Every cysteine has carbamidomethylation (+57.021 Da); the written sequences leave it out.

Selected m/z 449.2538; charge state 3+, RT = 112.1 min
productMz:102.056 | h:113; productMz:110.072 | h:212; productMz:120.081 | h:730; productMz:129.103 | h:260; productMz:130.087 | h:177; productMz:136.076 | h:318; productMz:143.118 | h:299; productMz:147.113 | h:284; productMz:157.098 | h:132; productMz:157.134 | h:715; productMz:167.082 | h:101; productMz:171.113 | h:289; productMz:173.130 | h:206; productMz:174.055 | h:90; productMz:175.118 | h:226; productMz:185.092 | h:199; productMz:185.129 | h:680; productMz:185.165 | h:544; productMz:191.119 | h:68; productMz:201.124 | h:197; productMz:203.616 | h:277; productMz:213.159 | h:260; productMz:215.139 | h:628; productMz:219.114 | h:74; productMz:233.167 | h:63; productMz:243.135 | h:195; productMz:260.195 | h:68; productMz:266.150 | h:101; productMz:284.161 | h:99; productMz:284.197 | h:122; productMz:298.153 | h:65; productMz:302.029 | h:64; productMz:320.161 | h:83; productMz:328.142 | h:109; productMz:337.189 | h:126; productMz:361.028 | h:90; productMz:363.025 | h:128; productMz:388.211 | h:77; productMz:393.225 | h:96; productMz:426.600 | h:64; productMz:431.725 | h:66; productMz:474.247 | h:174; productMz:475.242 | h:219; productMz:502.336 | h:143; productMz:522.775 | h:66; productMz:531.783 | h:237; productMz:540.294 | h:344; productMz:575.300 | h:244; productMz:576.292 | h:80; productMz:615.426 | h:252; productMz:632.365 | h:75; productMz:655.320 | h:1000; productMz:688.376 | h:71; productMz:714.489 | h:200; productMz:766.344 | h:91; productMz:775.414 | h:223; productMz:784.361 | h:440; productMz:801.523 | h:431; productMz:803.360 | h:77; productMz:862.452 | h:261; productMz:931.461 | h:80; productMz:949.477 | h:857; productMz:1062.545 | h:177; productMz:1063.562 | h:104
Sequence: LAVLSSSLTHW(kyn)K - 90%
Chemical formula: C61H100N16O18
Intensity explained: 36%
Bonds covered: 10 of 11
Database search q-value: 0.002
Protein: Ragulator complex protein LAMTOR1 (LAMTOR1, Q6IAA8)
Protein positions: 92-103
Neutral mass: 1344.740 Da
Peak labels:
mz,ion
110.072,imm H
129.103,y1-H2O
130.087,y1-NH3
147.113,y1
157.134,a2
185.129,b2
284.197,b3
320.161,y2-NH3
337.189,y2
388.211,y6++
431.725,y7++
474.247,y3
475.242,y8++
522.775,y9-H2O++
531.783,y9++
575.300,y4
688.376,y5
775.414,y6
862.452,y7
931.461,y8-H2O
949.477,y8

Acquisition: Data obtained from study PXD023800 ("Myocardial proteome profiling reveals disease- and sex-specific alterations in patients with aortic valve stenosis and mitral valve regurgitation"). The origin of the sample is Homo sapiens. Sample details: run type: pooled QC; method: Q Exactive HF-X, label-free data-dependent acquisition, unfractionated. Digest: trypsin. Fragmentation used: HCD.